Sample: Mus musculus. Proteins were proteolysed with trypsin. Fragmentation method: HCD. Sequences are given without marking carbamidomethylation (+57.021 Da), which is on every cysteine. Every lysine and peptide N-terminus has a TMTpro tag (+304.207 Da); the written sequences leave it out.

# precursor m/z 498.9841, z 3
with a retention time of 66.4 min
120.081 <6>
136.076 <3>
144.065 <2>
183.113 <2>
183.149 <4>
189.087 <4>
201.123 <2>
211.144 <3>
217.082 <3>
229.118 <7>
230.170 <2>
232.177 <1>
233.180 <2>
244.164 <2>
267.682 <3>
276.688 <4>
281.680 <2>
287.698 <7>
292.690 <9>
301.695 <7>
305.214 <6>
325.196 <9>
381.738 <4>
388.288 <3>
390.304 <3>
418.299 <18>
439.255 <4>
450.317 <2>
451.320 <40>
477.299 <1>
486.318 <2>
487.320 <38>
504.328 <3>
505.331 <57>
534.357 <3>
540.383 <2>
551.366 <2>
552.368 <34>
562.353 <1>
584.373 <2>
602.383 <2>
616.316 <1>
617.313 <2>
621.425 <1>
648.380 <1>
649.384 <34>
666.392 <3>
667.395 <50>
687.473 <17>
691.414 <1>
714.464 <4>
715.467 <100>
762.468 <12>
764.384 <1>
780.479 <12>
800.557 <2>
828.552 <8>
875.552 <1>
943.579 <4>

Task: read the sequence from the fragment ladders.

Precursor m/z = 498.9841, charge = 3+, neutral mass = 1493.930 Da.

The y-ion series, read from the C-terminus, with a start of 19.018 (water plus a proton):
y1 451.320: +432.302 = K(+304.21)
y2 552.368: +101.048 = T
y3 667.395: +115.027 = D
y4 780.479: +113.084 = L/I
The last y ion falls 714.46 short of MH+, which corresponds to an unassigned stretch

Start at 1.007 (a proton) and follow the b series from the N-terminus:
b1 418.299: +417.292 = L/I with the terminal +304.21
b2 505.331: +87.032 = S
b3 602.383: +97.052 = P
b4 715.467: +113.084 = L/I
b5 828.552: +113.085 = L/I
b6 943.579: +115.027 = D
The whole peptide (MH+ - H2O) lies 533.35 above the last b ion, matching a gap, perhaps K(+304.21) + T

So the match is ISPLLDTK, and its mass works out to 1493.931 Da. These steps cannot tell L from I.

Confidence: firm, 99%
Labelled peaks:
ion	m/z
b4	715.47
b2	505.33
y3	667.40
y1	451.32
b2-H2O	487.32
y2	552.37
y3-H2O	649.38
b1	418.30
a4	687.47
y4	780.48
y4-H2O	762.47
y3-H2O^2+	325.20
b5	828.55
internal-LD	229.12
cleaved tag	305.21
b6	943.58
y4-H2O^2+	381.74
internal-PL-CO	183.15
internal-PLLD	439.26
y2^2+	276.69
internal-DT-CO	189.09
internal-DT	217.08
y2-H2O	534.36
a1	390.30
y2-H2O^2+	267.68
internal-PL	211.14
internal-LD-CO	201.12
b3	602.38
b3-H2O	584.37
a5	800.56
y5-H2O	875.55